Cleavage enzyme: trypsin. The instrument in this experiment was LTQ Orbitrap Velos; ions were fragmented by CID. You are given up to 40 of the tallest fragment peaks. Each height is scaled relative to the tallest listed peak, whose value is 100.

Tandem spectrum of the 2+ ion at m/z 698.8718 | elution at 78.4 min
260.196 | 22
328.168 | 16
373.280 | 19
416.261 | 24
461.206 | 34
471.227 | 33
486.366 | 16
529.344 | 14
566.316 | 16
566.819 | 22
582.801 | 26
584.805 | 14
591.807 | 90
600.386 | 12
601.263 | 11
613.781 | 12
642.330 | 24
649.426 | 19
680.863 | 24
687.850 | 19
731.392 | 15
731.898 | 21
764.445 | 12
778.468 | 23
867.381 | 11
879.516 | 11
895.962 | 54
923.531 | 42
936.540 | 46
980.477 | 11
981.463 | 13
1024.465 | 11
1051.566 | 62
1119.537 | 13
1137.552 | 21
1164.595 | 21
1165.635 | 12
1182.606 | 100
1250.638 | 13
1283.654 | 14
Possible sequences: {"ITMDGTEYLILK": "99%"}
Elemental formula: C63H105N13O20S; Calculated mass: 1395.7320 Da; Mass error: -2.1 ppm; Explained intensity: 62%; Cleavages seen: 11 of 11; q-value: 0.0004; Residues the ladder does not order: none
Identified fragments: y2 at 260.196; b3-H2O at 328.168; y3 at 373.280; b4 at 461.206; y4 at 486.366; y10-H2O^2 at 582.801; y10^2 at 591.807; b6-H2O at 601.263; y11^2 at 642.330; y5 at 649.426; y6 at 778.468; y7 at 879.516; y8 at 936.540; b9 at 1024.465; y9 at 1051.566; b10-H2O at 1119.537; b10 at 1137.552; y10-H2O at 1164.595; y10 at 1182.606; b11 at 1250.638; y11 at 1283.654